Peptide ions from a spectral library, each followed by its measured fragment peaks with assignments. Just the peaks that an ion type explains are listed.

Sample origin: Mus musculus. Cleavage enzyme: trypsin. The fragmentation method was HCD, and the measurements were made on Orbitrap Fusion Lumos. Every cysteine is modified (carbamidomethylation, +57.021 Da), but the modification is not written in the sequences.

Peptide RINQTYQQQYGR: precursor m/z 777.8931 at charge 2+
136.075; 6 immonium Y | 157.107; 5 y1-H2O | 158.092; 4 y1-NH3 | 175.118; 10 y1 | 215.114; 5 y2-NH3 | 512.295; 5 b4 |
613.340; 5 b5 | 691.322; 4 y11-NH3(2+) | 768.895; 7 parent-H2O(2+) | 769.381; 100 parent-NH3(2+) | 904.456; 6 b7 | 1032.516; 7 b8 |
1160.579; 6 b9 | 1285.583; 6 y10 | 1380.652; 6 b11 | 1398.688; 8 y11
Estimated probability: 0.99